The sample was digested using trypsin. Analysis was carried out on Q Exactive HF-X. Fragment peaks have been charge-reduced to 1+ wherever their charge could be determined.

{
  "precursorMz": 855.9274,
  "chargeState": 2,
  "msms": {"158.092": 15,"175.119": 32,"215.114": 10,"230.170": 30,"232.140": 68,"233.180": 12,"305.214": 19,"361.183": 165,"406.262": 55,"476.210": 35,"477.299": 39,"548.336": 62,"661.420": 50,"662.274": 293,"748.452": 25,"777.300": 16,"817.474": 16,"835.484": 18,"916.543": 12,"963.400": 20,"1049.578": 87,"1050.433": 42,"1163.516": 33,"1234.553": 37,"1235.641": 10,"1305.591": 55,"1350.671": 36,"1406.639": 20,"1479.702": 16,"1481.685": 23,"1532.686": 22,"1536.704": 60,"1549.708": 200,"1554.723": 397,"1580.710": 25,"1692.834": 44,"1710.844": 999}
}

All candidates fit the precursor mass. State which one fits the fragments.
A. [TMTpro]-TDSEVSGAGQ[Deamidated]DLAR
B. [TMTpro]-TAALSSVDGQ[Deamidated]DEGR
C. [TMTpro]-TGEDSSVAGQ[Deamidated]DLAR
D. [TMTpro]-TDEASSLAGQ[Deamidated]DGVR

[TMTpro]-TAALSSVDGQ[Deamidated]DEGR, labeled B. Matching b and y ions: 3 for A, 21 for B, 3 for C and 3 for D.

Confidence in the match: confident
Fragment assignments:
* 158.09 = y1-NH3
* 175.12 = y1
* 215.11 = y2-NH3
* 232.14 = y2
* 305.21 = tag ion
* 361.18 = y3
* 406.26 = b1
* 476.21 = y4
* 477.30 = b2
* 548.34 = b3
* 661.42 = b4
* 662.27 = y6
* 748.45 = b5
* 777.30 = y7
* 817.47 = b6-H2O
* 835.48 = b6
* 916.54 = b7-H2O
* 963.40 = y9
* 1049.58 = b8
* 1050.43 = y10
* 1163.52 = y11
* 1234.55 = y12
* 1235.64 = b10
* 1305.59 = y13
* 1350.67 = b11
* 1479.70 = b12
* 1710.84 = parent